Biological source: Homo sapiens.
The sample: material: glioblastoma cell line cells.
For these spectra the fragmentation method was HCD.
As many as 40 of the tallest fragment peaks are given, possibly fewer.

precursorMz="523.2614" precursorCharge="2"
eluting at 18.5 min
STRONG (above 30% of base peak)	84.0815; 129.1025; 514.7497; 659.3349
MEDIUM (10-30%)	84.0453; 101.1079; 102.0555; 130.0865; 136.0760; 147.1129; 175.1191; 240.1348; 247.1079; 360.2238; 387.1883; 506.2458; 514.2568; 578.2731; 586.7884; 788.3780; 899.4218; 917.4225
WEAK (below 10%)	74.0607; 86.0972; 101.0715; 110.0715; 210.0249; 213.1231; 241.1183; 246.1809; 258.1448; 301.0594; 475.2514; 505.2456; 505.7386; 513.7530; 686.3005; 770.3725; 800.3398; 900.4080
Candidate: KEEPSN(deam)NVK
Chance of being right: 99%
PTMs: deamidation on N6
Matched intensity: 76%
Order taken from the database: P4-S5
Peak identities: 129.1025 is y1-18; 84.0815 is Imm-K-17; 514.7497 is p-17^2; 659.3349 is y6; 147.1129 is y1; 917.4225 is y8; 788.3780 is y7; 240.1348 is b2-18; 514.2568 is p-18^2; 387.1883 is b3; 130.0865 is y1-17; 84.0453 is Imm-E-18; 101.1079 is a1; 360.2238 is y3; 102.0555 is Imm-E; 770.3725 is y7-18; 246.1809 is y2; 800.3398 is b7; 475.2514 is y4; 258.1448 is b2; 686.3005 is b6; 241.1183 is b2-17